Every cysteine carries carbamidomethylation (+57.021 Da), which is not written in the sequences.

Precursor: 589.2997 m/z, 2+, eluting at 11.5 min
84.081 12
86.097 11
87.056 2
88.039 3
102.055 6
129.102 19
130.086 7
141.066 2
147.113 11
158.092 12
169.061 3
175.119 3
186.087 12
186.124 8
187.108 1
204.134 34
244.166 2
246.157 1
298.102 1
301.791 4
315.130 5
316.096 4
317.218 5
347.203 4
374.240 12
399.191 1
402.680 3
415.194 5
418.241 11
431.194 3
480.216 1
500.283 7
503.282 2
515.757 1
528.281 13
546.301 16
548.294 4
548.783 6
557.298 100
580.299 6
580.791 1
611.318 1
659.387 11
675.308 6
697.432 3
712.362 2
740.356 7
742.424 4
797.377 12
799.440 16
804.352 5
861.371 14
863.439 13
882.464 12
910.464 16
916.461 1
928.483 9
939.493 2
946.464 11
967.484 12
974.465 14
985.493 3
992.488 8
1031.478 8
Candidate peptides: {"REEIM[Oxidation]EGLGK": "very high, 99%"}
Mods: oxidation on M5 | Monoisotopic mass: 1176.5809 Da | Mass error: +3.4 ppm | Share of listed intensity explained: 67% | Bond coverage: 7 of 9 | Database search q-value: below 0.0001 | Taxon: Sordaria macrospora | Residues whose order the peaks leave open: R1-E3
Ions assigned:
* 147.11 = y1
* 204.13 = y2
* 317.22 = y3
* 374.24 = y4
* 503.28 = y5
* 415.19 = b3
* 528.28 = b4
* 675.31 = b5
* 804.35 = b6
* 402.68 = b6 2+
* 861.37 = b7
* 431.19 = b7 2+
* 974.47 = b8
* 1031.48 = b9
* 129.10 = y1-H2O
* 130.09 = y1-NH3
* 186.12 = y2-H2O
* 187.11 = y2-NH3
* 611.32 = b5-CH4SO
* 740.36 = b6-CH4SO
* 797.38 = b7-CH4SO
* 910.46 = b8-CH4SO
* 967.48 = b9-CH4SO
* 500.28 = a4
* 946.46 = a8
* 557.30 = precursor-CH4SO 2+
* 580.30 = precursor-H2O 2+
* 580.79 = precursor-NH3 2+
* 84.08 = immonium K-NH3
* 86.10 = immonium L/I
* 102.06 = immonium E

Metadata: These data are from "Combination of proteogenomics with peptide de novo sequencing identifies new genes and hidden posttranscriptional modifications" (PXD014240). Sampled organism(s): Sordaria macrospora. Recorded for this sample: strain: R19027 (wild type); genotype: wild type; genome: PRJNA391581; material: mycelium; time: 7 days; medium: BMM liquid medium; method: trypsin digestion, pH 8. Enzyme used for proteolysis: trypsin.